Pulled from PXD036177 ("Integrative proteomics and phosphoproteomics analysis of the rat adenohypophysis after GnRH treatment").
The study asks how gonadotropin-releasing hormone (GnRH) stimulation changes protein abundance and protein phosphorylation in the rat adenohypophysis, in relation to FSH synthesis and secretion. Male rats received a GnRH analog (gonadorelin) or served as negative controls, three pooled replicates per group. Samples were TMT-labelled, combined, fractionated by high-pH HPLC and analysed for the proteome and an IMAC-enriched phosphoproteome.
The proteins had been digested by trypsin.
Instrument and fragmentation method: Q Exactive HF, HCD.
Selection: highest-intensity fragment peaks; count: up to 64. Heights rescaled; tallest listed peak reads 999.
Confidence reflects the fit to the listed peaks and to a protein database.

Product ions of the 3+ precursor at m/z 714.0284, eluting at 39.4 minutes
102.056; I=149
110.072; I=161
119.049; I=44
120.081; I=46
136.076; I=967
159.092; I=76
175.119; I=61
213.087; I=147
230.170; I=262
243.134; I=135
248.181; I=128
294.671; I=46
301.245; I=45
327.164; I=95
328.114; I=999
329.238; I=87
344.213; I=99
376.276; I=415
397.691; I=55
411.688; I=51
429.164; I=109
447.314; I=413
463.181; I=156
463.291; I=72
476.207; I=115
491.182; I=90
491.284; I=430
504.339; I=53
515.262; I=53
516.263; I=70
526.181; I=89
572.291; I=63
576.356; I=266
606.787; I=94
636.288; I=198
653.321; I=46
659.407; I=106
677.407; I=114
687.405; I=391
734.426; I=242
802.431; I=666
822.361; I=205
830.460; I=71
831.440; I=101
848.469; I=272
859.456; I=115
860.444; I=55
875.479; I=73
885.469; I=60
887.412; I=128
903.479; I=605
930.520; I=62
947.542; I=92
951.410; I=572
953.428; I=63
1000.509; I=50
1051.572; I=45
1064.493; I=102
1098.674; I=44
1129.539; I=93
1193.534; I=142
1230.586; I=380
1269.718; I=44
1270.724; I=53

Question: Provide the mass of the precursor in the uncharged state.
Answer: Applying (m/z − 1.00728) × 3 yields 2139.063 Da.

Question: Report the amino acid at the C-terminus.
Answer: That is lysine (K).

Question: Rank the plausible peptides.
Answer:
* [+229.1629]-M[+15.9949]SGDWELEVNGTEAK[+229.1629], 0.99

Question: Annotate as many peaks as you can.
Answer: 102.056 Imm-E; 159.092 Imm-W; 230.170 cleaved tag; 376.276 y1; 447.314 y2; 572.291 b4-CH4SO; 576.356 y3; 636.288 b4; 677.407 y4; 734.426 y5; 822.361 b5; 830.460 y6-H2O; 831.440 y6-NH3; 848.469 y6; 887.412 b6-CH4SO; 947.542 y7; 951.410 b6; 1064.493 b7; 1129.539 b8-CH4SO; 1193.534 b8

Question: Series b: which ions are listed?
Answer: b4, b5, b6, b7 and b8.

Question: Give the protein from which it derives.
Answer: Complement component 1 Q subcomponent-binding protein, mitochondrial (C1qbp, O35796), residues 103 to 117.